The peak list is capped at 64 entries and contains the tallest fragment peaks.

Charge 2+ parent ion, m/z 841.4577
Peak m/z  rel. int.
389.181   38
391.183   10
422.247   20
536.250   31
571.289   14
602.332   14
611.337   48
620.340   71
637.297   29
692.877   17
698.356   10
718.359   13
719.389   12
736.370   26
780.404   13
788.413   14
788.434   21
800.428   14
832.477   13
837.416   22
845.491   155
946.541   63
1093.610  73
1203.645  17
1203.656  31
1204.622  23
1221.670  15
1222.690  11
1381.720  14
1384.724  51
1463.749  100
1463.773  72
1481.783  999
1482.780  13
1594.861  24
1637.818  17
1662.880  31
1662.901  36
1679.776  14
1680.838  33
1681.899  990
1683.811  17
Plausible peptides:
#1 SLPYQFTPKPTFGAK (confidence 99%)
Chemical formula: C81H120N18O21; Mass error: +7.9 ppm; Share of listed intensity explained: 87%; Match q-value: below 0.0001
What each peak is:
389.18  PYQ internal
422.25  y4
536.25  PYQF internal
571.29  b5-H2O
602.33  y6-H2O
611.34  y11++
620.34  y6
637.30  PYQFT internal
692.88  y12++
718.36  b6-H2O
736.37  b6
837.42  b7
845.49  y8
946.54  y9
1093.61  y10
1203.66  y11-H2O
1221.67  y11
1384.72  y12
1463.77  y13-H2O
1481.78  y13
1482.78  y13 13C
1594.86  y14
1681.90  prec

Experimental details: Material from Chryseobacterium nematophagum was analysed. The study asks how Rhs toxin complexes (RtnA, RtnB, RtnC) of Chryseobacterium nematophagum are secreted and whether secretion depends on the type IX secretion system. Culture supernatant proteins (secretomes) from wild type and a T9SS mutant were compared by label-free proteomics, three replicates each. Sample conditions: material: culture supernatant (secreted proteins); time: overnight culture; extract: TCA precipitation. The proteins were cleaved with trypsin. Spectra were acquired on timsTOF HT.